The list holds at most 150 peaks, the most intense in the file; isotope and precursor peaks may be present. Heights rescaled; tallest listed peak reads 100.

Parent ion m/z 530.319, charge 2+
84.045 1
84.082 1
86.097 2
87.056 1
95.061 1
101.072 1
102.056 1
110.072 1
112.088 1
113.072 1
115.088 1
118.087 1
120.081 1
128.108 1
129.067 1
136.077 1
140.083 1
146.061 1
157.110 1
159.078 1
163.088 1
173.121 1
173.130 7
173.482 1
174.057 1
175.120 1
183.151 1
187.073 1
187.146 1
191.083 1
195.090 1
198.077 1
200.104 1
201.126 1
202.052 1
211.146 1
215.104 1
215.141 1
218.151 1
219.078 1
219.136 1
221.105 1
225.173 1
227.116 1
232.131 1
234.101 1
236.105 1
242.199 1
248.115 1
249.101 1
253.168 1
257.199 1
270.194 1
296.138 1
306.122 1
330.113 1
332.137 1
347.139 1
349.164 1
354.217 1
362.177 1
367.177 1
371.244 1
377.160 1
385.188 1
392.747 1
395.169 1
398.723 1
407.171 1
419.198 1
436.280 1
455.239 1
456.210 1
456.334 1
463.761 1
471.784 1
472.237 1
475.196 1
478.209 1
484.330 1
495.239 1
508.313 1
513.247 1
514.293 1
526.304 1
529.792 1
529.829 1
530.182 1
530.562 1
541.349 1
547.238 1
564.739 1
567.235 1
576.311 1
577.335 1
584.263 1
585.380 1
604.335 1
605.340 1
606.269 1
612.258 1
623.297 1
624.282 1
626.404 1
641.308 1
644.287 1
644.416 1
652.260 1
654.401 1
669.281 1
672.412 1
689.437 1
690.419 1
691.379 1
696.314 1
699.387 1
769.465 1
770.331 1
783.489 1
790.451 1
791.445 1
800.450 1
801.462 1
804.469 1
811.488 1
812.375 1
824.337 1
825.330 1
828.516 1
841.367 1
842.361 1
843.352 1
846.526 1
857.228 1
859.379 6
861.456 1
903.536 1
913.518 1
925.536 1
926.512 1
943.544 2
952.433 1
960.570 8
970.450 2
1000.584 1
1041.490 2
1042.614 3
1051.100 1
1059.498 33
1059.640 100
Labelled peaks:
ion	m/z
imm(L/I)	86.097
b7	828.516
y7	790.451
imm(R-NH3)	112.088
b7-NH3	811.488
y8	903.536
imm(N)	87.056
b5	585.380
b6	672.412
b4	484.330
b8^2+	471.784
y5	576.311
b8-NH3	925.536
b3	371.244
b3-NH3	354.217
y2-NH3	215.104
y1	118.087
b2-NH3	253.168
b6-H2O	654.401
a2	242.199
y2	232.131
b2	270.194
Candidate: RITLTSRNV, possible, 60%

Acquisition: Organism: Homo sapiens. Experimental condition: run type: fraction series; strain: SK-N-MC expressing HLA-A*02:01; material: cells; health: Ewing sarcoma; treatment: untreated; extract: HLA class I peptides (bb7.2 immunoprecipitation); fraction: 5. The peptides were measured without protease digestion. Instrument used: Orbitrap Fusion.